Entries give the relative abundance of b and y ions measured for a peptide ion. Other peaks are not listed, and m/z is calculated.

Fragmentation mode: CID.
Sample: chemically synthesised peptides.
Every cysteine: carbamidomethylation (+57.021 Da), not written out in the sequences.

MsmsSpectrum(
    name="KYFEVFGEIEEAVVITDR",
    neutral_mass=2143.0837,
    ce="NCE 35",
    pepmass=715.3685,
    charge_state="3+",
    peaks={290.1459: (14, "y2"), 334.1761: (1, "b5++"), 351.7109: (2, "y6++"), 387.2294: (1, "y7++"), 391.1936: (35, "y3"), 451.7507: (2, "y8++"), 500.7424: (3, "b8++"), 504.2776: (70, "y4"), 516.2720: (2, "y9++"), 557.2844: (9, "b9++"), 568.2766: (6, "b4"), 572.8140: (3, "y10++"), 603.3461: (73, "y5"), 621.8057: (5, "b10++"), 637.3353: (3, "y11++"), 665.8461: (4, "y12++"), 667.3450: (16, "b5"), 686.3270: (15, "b11++"), 702.4145: (32, "y6"), 721.8455: (7, "b12++"), 739.3803: (8, "y13++"), 771.3798: (95, "b13++"), 773.4516: (15, "y7"), 788.9145: (4, "y14++"), 814.4134: (8, "b6"), 820.9139: (100, "b14++"), 853.4358: (3, "y15++"), 871.4349: (4, "b7"), 877.4560: (66, "b15++"), 902.4942: (10, "y8"), 926.9700: (1, "y16++"), 927.9799: (55, "b16++"), 985.4933: (10, "b17++"), 1000.4775: (7, "b8"), 1008.5016: (4, "y17++"), 1031.5367: (5, "y9"), 1113.5615: (3, "b9"), 1144.6208: (1, "y10"), 1242.6041: (1, "b10"), 1442.6838: (2, "b12")}
)

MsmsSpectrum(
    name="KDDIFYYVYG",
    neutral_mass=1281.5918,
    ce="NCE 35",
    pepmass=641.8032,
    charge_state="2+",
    peaks={239.1026: (30, "y2"), 338.1711: (5, "y3"), 391.6896: (1, "b6++"), 472.2402: (10, "b4"), 473.2213: (4, "b7++"), 501.2344: (14, "y4"), 522.7555: (21, "b8++"), 604.2871: (67, "b9++"), 619.3086: (18, "b5"), 664.2977: (7, "y5"), 782.3719: (23, "b6"), 811.3661: (9, "y6"), 945.4352: (16, "b7"), 1044.5037: (100, "b8")}
)

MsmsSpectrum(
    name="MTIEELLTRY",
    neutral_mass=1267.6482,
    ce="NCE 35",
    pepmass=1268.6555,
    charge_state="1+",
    peaks={439.2299: (11, "y3"), 475.2221: (3, "b4"), 552.3140: (8, "y4"), 604.2647: (10, "b5"), 665.3981: (79, "y5"), 717.3488: (16, "b6"), 794.4407: (99, "y6"), 830.4328: (8, "b7"), 923.4833: (5, "y7"), 931.4805: (3, "b8"), 1036.5674: (11, "y8"), 1087.5817: (100, "b9"), 1137.6150: (5, "y9")}
)

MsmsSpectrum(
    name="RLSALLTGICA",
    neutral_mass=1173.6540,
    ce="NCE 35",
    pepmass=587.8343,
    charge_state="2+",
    peaks={250.0856: (68, "y2"), 357.2245: (2, "b3"), 363.1697: (5, "y3"), 406.7531: (2, "b8++"), 420.1911: (19, "y4"), 428.2616: (9, "b4"), 463.2951: (6, "b9++"), 521.2388: (56, "y5"), 541.3456: (29, "b5"), 543.3104: (85, "b10++"), 634.3229: (22, "y6"), 654.4297: (52, "b6"), 747.4069: (8, "y7"), 755.4774: (40, "b7"), 812.4988: (11, "b8"), 818.4440: (2, "y8"), 925.5829: (100, "b9")}
)

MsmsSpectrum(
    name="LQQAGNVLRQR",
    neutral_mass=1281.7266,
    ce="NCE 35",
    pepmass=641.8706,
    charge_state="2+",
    peaks={242.1499: (56, "b2"), 303.1775: (51, "y2"), 336.2192: (9, "y5++"), 370.2085: (32, "b3"), 393.2407: (5, "y6++"), 421.7514: (14, "y7++"), 441.2456: (21, "b4"), 457.2700: (30, "y8++"), 459.2786: (21, "y3"), 490.7854: (4, "b9++"), 498.2671: (11, "b5"), 521.2993: (72, "y9++"), 554.8147: (11, "b10++"), 572.3627: (25, "y4"), 585.3286: (39, "y10++"), 612.3100: (33, "b6"), 671.4311: (9, "y5"), 711.3784: (23, "b7"), 785.4741: (12, "y6"), 824.4625: (9, "b8"), 842.4955: (28, "y7"), 913.5327: (18, "y8"), 980.5636: (67, "b9"), 1041.5912: (25, "y9"), 1108.6222: (100, "b10")}
)

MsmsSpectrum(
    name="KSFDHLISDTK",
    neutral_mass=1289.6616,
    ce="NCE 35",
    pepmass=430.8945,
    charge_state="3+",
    peaks={147.1128: (1, "y1"), 248.1605: (46, "y2"), 308.1479: (3, "b5++"), 338.6974: (2, "y6++"), 364.6899: (6, "b6++"), 407.2269: (5, "y7++"), 421.2320: (9, "b7++"), 450.2195: (4, "y4"), 464.7404: (2, "y8++"), 478.2296: (2, "b4"), 522.2615: (100, "b9++"), 538.2745: (3, "y9++"), 563.3035: (10, "y5"), 572.7853: (4, "b10++"), 581.7906: (17, "y10++"), 615.2885: (5, "b5"), 676.3876: (2, "y6"), 728.3726: (2, "b6")}
)

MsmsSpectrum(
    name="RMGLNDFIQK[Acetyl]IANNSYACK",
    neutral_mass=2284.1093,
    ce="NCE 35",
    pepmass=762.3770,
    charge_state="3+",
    peaks={286.6523: (2, "b5++"), 288.1489: (3, "b2"), 307.1435: (15, "y2"), 314.6416: (1, "y5++"), 344.1658: (2, "b6++"), 371.6631: (2, "y6++"), 378.1806: (18, "y3"), 417.7000: (2, "b7++"), 428.6845: (1, "y7++"), 458.2544: (3, "b4"), 464.2031: (3, "y8++"), 474.2420: (8, "b8++"), 520.7451: (18, "y9++"), 538.2713: (6, "b9++"), 541.2439: (22, "y4"), 572.2973: (4, "b5"), 605.7979: (10, "y10++"), 623.3240: (56, "b10++"), 628.2759: (20, "y5"), 669.8271: (12, "y11++"), 679.8661: (100, "b11++"), 687.3243: (16, "b6"), 715.3846: (65, "b12++"), 726.3692: (16, "y12++"), 742.3188: (27, "y6"), 772.4061: (9, "b13++"), 799.9034: (11, "y13++"), 829.4276: (24, "b14++"), 834.3927: (10, "b7"), 856.3618: (53, "y7"), 857.4169: (20, "y14++"), 872.9436: (31, "b15++"), 914.4384: (3, "y15++"), 927.3989: (69, "y8"), 947.4767: (14, "b8"), 954.4753: (30, "b16++"), 970.9803: (3, "y16++"), 989.9938: (41, "b17++"), 999.4911: (9, "y17++"), 1040.4829: (24, "y9"), 1065.0114: (1, "y18++"), 1070.0092: (51, "b18++"), 1075.5353: (8, "b9"), 1210.5885: (6, "y10"), 1245.6409: (10, "b10"), 1338.6471: (3, "y11"), 1358.7250: (3, "b11"), 1429.7621: (1, "b12")}
)

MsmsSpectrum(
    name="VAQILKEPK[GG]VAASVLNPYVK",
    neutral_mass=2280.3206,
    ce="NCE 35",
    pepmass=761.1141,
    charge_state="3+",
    peaks={246.1812: (1, "y2"), 299.1714: (22, "b3"), 327.2209: (2, "b6++"), 367.2158: (4, "y6++"), 391.7422: (1, "b7++"), 409.2445: (5, "y3"), 412.2554: (22, "b4"), 416.7500: (1, "y7++"), 440.2686: (3, "b8++"), 460.2660: (2, "y8++"), 495.7846: (2, "y9++"), 506.2973: (24, "y4"), 525.3395: (36, "b5"), 531.3031: (1, "y10++"), 561.3375: (11, "b9++"), 580.8373: (5, "y11++"), 610.8717: (10, "b10++"), 620.3402: (37, "y5"), 646.3903: (12, "b11++"), 653.4344: (12, "b6"), 681.9088: (16, "b12++"), 701.9062: (4, "y12++"), 725.4248: (19, "b13++"), 733.4243: (100, "y6"), 750.4327: (20, "y13++"), 774.9590: (16, "b14++"), 782.4771: (31, "b7"), 814.9540: (3, "y14++"), 831.5011: (17, "b15++"), 832.4927: (30, "y7"), 879.5298: (42, "b8"), 888.5225: (24, "b16++"), 919.5247: (68, "y8"), 935.5435: (22, "y16++"), 937.0489: (5, "b17++"), 990.5618: (59, "y9"), 992.0855: (46, "y17++"), 1018.5806: (9, "b18++"), 1056.1147: (8, "y18++"), 1061.5990: (56, "y10"), 1068.1147: (13, "b19++"), 1091.6333: (3, "y19++"), 1121.6677: (7, "b9"), 1160.6674: (12, "y11"), 1220.7361: (6, "b10"), 1362.8103: (1, "b12")}
)

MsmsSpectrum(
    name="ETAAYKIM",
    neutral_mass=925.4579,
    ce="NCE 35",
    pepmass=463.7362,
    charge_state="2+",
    peaks={150.0583: (10, "y1"), 231.0975: (4, "b2"), 263.1424: (6, "y2"), 302.1347: (1, "b3"), 348.6911: (5, "y6++"), 373.1718: (3, "b4"), 389.2107: (4, "b7++"), 391.2374: (100, "y3"), 399.2149: (2, "y7++"), 536.2351: (2, "b5"), 554.3007: (29, "y4"), 625.3378: (10, "y5"), 696.3749: (11, "y6"), 777.4141: (8, "b7")}
)

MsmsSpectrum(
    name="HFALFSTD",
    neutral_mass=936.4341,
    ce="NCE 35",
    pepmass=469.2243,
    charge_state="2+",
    peaks={134.0448: (7, "y1"), 235.0925: (45, "y2"), 285.1346: (11, "b2"), 308.6657: (1, "b5++"), 322.1245: (76, "y3"), 352.1818: (5, "b6++"), 356.1717: (53, "b3"), 402.7056: (100, "b7++"), 469.2558: (2, "b4"), 582.2770: (4, "y5"), 616.3242: (95, "b5"), 703.3562: (75, "b6"), 804.4039: (66, "b7")}
)

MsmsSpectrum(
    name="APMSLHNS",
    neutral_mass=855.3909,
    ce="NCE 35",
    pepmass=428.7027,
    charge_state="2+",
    peaks={169.0972: (10, "b2"), 220.0928: (3, "y2"), 300.1376: (5, "b3"), 344.6578: (13, "y6++"), 357.1517: (5, "y3"), 376.1814: (19, "b7++"), 387.1697: (4, "b4"), 393.1842: (100, "y7++"), 470.2358: (6, "y4"), 500.2537: (2, "b5"), 557.2678: (28, "y5"), 637.3126: (8, "b6"), 688.3083: (36, "y6"), 785.3610: (2, "y7")}
)

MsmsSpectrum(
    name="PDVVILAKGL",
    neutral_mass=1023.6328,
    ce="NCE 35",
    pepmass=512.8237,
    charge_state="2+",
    peaks={189.1234: (11, "y2"), 213.0870: (40, "b2"), 312.1554: (57, "b3"), 317.2183: (22, "y3"), 357.2496: (4, "y7++"), 388.2554: (43, "y4"), 406.7838: (6, "y8++"), 411.2238: (58, "b4"), 418.7657: (11, "b8++"), 447.2764: (20, "b9++"), 464.2973: (18, "y9++"), 501.3395: (64, "y5"), 524.3079: (23, "b5"), 614.4236: (100, "y6"), 637.3920: (35, "b6"), 708.4291: (31, "b7"), 713.4920: (63, "y7"), 812.5604: (37, "y8"), 836.5240: (24, "b8"), 893.5455: (10, "b9"), 927.5873: (8, "y9")}
)